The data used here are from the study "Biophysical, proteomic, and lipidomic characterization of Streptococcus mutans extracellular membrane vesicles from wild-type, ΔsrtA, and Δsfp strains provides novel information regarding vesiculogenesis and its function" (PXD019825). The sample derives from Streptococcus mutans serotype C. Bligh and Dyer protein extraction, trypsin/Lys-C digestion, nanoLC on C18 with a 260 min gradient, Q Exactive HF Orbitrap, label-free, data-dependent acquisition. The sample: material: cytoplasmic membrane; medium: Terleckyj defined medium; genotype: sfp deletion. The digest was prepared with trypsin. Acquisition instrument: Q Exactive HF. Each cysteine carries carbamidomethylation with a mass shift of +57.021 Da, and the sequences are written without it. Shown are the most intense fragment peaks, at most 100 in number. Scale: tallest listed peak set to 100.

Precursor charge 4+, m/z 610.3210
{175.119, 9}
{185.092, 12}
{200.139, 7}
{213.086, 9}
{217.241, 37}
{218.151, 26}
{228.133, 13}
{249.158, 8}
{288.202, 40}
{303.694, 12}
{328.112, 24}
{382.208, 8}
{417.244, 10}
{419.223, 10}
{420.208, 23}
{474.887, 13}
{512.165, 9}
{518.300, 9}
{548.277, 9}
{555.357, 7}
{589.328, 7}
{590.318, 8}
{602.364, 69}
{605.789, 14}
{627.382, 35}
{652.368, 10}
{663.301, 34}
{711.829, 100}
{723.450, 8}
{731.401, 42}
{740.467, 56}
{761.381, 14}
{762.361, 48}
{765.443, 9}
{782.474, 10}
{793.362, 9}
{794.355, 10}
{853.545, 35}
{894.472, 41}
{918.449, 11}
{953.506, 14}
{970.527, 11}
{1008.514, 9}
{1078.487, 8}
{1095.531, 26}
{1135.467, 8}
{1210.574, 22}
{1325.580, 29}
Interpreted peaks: y1 +R at 175.119 | y2 +L at 288.202 | y3 +E at 417.244 | y5 +GK at 602.364 | y6 +E at 731.401 | y7 +Y at 894.472 | y8 +N at 1008.514 | y9 +S at 1095.531 | y9++ at 548.277 | y10 +D at 1210.574 | y10++ at 605.789 | y11 +D at 1325.580 | y11++ at 663.301 | y12++ +P at 711.829 | y12+++ at 474.887 | y13++ +Y at 793.362 | b6 at 627.382 | b7 +I at 740.467 | b8 +L at 853.545 | b7-NH3 at 723.450 | internal PD-CO at 185.092 | internal NI-CO at 200.139 | internal PD at 213.086 | internal NI at 228.133 | internal PDD at 328.112
Best hit: VKNITAILYPDDSNYEGKELR (0.99)
Calculated monoisotopic mass: 2437.2489 Da
Backbone bonds with an ion: 14 of 20
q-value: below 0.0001
Neutral mass: 2437.255 Da
Apparently also in the isolation window: VDKIVLNMGVGDAVSNAK [z=3] - y2 at 218.151 | y4 at 419.223 | y6 at 589.328 | y8 at 761.381 | b7 at 782.474